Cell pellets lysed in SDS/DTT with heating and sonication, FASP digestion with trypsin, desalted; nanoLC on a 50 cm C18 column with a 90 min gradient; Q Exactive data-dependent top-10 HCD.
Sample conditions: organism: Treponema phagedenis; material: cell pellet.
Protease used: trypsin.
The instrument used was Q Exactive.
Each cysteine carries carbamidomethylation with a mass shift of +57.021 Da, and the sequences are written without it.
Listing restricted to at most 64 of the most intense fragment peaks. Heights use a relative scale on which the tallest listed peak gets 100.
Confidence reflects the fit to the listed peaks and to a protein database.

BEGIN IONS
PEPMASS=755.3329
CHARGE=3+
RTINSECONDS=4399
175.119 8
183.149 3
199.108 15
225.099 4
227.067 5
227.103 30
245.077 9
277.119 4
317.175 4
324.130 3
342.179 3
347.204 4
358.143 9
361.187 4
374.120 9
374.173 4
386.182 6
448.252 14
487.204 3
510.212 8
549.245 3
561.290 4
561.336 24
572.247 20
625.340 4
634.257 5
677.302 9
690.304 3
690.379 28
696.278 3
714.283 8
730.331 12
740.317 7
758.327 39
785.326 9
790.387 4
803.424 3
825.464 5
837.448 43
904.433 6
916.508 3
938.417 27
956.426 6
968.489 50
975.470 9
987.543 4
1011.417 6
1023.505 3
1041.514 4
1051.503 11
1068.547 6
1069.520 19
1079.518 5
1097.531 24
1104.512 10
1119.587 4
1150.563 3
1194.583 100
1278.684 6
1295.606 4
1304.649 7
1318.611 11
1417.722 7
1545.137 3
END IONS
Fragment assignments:
  1318.611 y11
  1104.512 y9
  975.470 y8
  245.077 b2
  677.302 y5
  374.120 b3
  714.283 b6-H2O
  175.119 y1
  904.433 y7
  227.067 b2-H2O
  790.387 y6
  549.245 y4
  487.204 b4
Interpretation: [Acetyl]-SDEIMNDVDVEANIQENMR
Match probability: 99%
Mods: acetylation on the N-terminus
Calculated mass: 2262.9733 Da
Matched intensity: 13%
Source protein: Small ribosomal subunit protein bS18 (rpsR, A0A0B7GW71)
Measured neutral mass: 2262.977 Da
Apparently also in the isolation window: TFHGEWPTLPEMFEITTAR (3+), giving y3 347.204, b3 386.182, y4 448.252, y5 561.336, b5 572.247, y6 690.379, b6 758.327, y7 837.448, b8 956.426, y8 968.489, y9 1097.531, y10 1194.583, b11 1295.606